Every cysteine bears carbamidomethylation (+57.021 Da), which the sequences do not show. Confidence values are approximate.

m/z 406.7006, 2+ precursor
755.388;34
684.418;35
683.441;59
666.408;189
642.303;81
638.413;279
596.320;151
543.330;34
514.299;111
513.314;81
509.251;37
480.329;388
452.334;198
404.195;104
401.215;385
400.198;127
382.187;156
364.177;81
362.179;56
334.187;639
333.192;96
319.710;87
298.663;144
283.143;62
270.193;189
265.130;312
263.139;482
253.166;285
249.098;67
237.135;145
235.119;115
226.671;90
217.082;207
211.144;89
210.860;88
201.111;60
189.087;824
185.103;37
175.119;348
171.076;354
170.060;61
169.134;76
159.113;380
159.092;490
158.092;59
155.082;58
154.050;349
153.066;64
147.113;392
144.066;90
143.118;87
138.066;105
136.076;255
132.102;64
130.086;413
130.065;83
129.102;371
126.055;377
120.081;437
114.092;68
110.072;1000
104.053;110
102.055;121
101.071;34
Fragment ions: no ion series assigned
Best candidate: no confident match
Observed mass: 811.387 Da

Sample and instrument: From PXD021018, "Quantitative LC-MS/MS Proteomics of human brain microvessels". The sample is from Homo sapiens. Experimental condition: material: brain microvessels; extract: tryptic peptides (FASP). For digestion, trypsin was used. MS instrument: Q Exactive HF | fragmentation: HCD.